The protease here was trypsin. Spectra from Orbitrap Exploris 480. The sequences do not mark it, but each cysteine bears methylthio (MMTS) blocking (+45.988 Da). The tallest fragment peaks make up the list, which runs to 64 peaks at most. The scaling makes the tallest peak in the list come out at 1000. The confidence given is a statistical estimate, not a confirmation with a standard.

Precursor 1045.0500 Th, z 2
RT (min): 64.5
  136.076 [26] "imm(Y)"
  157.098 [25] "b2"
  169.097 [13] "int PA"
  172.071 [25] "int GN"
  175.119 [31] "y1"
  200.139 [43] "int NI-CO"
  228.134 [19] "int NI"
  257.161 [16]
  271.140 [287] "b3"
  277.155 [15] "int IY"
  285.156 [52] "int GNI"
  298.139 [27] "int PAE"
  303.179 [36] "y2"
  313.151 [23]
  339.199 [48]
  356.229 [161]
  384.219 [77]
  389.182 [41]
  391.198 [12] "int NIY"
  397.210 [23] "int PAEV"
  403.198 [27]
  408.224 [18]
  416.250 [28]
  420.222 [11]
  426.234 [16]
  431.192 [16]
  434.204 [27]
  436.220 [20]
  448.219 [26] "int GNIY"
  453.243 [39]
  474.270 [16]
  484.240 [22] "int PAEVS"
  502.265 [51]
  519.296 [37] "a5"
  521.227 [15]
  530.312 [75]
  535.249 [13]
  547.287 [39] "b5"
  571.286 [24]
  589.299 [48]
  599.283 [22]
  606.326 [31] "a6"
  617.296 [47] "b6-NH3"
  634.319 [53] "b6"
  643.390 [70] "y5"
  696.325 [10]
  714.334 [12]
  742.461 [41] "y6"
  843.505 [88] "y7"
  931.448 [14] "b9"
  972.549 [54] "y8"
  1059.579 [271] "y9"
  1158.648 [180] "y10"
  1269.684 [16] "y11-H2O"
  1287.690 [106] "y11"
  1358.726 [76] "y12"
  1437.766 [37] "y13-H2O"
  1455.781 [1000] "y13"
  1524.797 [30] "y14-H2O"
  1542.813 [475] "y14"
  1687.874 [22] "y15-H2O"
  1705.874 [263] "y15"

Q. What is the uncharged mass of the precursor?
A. 2088.085 Da, from (m/z − 1.00728) × 2.

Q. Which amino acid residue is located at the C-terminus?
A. Arginine (R).

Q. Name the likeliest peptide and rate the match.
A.
- VGNIYSPAEVSETVINIQR 0.99

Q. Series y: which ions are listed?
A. y1, y2, y5, y6, y7, y8, y9, y10, y11, y12, y13, y14 and y15.